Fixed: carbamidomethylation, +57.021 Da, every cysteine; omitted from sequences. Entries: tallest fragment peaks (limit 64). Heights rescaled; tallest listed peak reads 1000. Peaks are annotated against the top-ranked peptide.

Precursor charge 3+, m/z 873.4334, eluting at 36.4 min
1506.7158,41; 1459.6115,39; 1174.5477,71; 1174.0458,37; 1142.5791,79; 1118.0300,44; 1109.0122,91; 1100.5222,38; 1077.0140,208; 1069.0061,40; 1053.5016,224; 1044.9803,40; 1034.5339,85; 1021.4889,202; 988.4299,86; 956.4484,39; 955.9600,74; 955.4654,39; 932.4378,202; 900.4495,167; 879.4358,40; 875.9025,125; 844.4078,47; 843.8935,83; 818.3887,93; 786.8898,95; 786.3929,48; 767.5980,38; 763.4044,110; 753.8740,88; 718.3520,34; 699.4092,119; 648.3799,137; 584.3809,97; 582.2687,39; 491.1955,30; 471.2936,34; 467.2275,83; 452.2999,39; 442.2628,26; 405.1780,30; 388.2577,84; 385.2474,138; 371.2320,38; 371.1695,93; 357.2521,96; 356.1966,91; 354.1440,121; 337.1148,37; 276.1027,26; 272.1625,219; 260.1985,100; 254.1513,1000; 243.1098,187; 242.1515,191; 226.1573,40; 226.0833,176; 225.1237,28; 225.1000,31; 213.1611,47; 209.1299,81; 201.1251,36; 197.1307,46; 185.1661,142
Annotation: 260.1985 (y2), 388.2577 (y3), 648.3799 (y5), 763.4044 (y6), 1034.5339 (y8), 1506.7158 (y12), 753.8740 (y12^2), 818.3887 (y13^2), 875.9025 (y14^2), 932.4378 (y15^2), 1053.5016 (y17^2), 272.1625 (b3), 385.2474 (b4), 371.2320 (y3-17), 471.2936 (y4-64), 584.3809 (y5-64), 699.4092 (y6-64), 786.3929 (y13-64^2), 900.4495 (y15-64^2), 1044.9803 (y17-17^2), 1109.0122 (y18-17^2), 254.1513 (b3-18), 357.2521 (a4), 185.1661 (internal VL-28), 201.1251 (internal TV), 213.1611 (internal VL), 242.1515 (internal LQ), 243.1098 (internal QN), 276.1027 (internal M[+15.9949]Q), 356.1966 (internal LQN), 371.1695 (internal QNQ)
Assignment: ATVLQNQLDESQQERN[+0.9840]DLM[+15.9949]QLK
Assignment confidence: 95%
Modifications: deamidation on N16 and oxidation on M19
Elemental formula: C107H180N32O42S
Theoretical neutral mass: 2617.2654 Da
Intensity explained: 66%
Order not fixed by the main ion series: A1-V3, N6-Q7, S11-E14, R15-N16, L18-M19, L21-K22

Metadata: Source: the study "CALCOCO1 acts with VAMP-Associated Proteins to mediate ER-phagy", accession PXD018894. Organism: Homo sapiens. The study asks which proteins interact with the autophagy receptor CALCOCO1 and how it mediates ER-phagy. EGFP-CALCOCO1 was immunoprecipitated from stably expressing HEK293 cells and bound proteins were identified by mass spectrometry, filtered against a GFP control pull-down. Experimental condition: strain: Flp-In T-REx HEK293; material: cell lysate; genotype: stable expression of EGFP-CALCOCO1; treatment: bait: EGFP-CALCOCO1; extract: GFP immunoprecipitate. Digested with trypsin. Fragmentation: HCD; instrument: Q Exactive.